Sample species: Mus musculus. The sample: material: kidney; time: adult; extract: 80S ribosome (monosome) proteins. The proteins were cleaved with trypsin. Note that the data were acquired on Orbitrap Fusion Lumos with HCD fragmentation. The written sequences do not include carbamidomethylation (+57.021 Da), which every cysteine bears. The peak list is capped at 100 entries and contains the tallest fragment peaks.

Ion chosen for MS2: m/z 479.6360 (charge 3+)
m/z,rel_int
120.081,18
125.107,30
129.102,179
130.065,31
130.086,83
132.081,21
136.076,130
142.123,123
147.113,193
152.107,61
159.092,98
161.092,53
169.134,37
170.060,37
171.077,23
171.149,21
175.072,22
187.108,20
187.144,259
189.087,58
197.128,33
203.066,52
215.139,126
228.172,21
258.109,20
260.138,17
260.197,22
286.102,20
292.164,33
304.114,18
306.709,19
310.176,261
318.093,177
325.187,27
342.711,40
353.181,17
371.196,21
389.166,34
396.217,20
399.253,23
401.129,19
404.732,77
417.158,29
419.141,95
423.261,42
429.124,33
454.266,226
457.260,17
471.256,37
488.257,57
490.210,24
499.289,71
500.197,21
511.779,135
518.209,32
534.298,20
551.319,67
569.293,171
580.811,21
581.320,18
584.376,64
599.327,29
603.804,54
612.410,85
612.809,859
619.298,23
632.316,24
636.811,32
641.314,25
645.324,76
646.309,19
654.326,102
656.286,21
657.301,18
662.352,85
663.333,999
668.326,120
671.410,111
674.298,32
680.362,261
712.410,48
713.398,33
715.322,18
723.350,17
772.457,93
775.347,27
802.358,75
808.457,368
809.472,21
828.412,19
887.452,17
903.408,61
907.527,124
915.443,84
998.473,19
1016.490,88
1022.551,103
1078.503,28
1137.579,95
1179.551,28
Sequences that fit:
  RKADGALLPIGVVK - strong
Modifications: none; Elemental formula: C65H117N19O17; Monoisotopic mass: 1435.8875 Da; Mass error: -0.9 ppm; Share of listed intensity explained: 8%; Bond coverage: 4 of 13; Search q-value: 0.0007; From protein: Intercellular adhesion molecule 1 (Icam1, P13597); Observed mass: 1435.886 Da; Order taken from the database: R1-A6, P9-V13
What each peak is: 147.113 = y1 | 129.102 = y1-H2O | 612.410 = y6 | 130.086 = y1-NH3 | 712.410 = b7 | 599.327 = b6 | 228.172 = y2-H2O | 306.709 = y6^2+ | 581.320 = b6-H2O